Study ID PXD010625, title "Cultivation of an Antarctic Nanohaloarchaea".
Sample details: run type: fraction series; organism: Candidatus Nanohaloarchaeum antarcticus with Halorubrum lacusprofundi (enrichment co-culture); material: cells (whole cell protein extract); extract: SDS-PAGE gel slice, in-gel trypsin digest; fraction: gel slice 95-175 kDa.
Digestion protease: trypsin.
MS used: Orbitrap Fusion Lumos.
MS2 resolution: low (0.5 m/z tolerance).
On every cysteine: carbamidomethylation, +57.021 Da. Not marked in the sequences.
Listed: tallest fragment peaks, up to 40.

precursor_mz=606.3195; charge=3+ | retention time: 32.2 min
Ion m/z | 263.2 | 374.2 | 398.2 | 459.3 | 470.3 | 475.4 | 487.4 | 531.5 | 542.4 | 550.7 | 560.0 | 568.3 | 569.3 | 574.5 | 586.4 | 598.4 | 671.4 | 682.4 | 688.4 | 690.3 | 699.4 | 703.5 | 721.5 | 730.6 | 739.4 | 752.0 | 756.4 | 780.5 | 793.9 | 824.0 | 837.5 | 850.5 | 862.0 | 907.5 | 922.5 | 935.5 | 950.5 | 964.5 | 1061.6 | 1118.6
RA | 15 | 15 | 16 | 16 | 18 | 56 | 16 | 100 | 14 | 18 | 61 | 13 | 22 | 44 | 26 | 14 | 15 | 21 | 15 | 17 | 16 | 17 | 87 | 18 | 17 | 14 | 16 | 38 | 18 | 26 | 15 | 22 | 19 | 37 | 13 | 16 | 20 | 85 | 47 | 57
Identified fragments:
mz,ion
531.5,y10^2+
721.5,y6
964.5,y9
560.0,y11^2+
1118.6,y11
475.4,y4
1061.6,y10
574.5,y5
907.5,y8
586.4,b6
569.3,b6-NH3
850.5,y7
682.4,b7-NH3
950.5,b11-NH3
793.9,y16-H2O^2+
739.4,b8-NH3
703.5,y6-H2O
756.4,b8
699.4,b7
688.4,y14^2+
671.4,a7
374.2,y3
568.3,b6-H2O
Possible sequences:
1) IVDNSGIGPGGEFVTQVK - near certain, 99%
Mods: none; Molecular formula: C80H129N21O27; Share of listed intensity explained: 73%; Precursor neutral mass: 1815.937 Da; Stretches of unproven order: I1-N4, S5-G6, Q16-K18